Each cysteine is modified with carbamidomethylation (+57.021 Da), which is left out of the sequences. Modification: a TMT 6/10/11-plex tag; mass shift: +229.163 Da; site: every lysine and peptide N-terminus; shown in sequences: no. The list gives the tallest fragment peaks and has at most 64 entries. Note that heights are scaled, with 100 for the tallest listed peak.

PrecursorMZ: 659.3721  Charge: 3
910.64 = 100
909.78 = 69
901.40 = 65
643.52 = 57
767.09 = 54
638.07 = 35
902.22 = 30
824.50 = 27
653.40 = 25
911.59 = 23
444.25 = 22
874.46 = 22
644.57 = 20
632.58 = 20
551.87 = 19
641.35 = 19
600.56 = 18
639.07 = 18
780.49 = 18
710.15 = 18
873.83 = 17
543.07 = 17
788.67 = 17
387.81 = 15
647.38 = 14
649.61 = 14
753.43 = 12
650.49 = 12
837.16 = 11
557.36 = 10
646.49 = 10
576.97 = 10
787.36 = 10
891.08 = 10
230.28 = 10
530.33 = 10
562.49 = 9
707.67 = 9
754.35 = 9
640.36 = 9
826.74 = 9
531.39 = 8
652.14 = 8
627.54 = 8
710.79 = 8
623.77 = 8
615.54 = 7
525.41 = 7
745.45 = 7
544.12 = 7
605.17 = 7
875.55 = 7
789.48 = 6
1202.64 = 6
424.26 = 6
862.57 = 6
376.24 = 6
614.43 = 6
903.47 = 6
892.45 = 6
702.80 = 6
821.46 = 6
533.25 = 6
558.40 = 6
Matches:
- VDLTSEQAEKLER [99%]
Modified residues: only the fixed ones
Formula: C79[13C]8H148N20[15N]2O29
Matched intensity: 30%
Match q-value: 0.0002
Measured neutral mass: 1975.094 Da
Residues the ladder does not order: T4-S5, Q7-E9
Peak identities: 387.81 y(4)²⁺ | 551.87 y(7)²⁺ | 767.09 y(11)²⁺ | 824.50 y(12)²⁺ | 444.25 b(2) | 557.36 b(3) | 745.45 b(5) | 874.46 b(6) | 1202.64 b(9) | 780.49 b(10)²⁺ | 837.16 b(11)²⁺ | 901.40 b(12)²⁺ | 640.36 b(4)-H2O | 892.45 b(12)-H2O²⁺ | 653.40 precursor-H2O³⁺ | 875.55 b(6) 13C

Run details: The sample was sourced from Rattus norvegicus. Sample conditions: strain: Han Wistar (RjHan:WI); time: 12 weeks on diet; diet: CDAA and CSAA animals mixed in one TMT plex. For digestion, trypsin was used. The instrument was Orbitrap Fusion Lumos, and the fragmentation method was CID. Fragment m/z values are accurate only to about 0.5.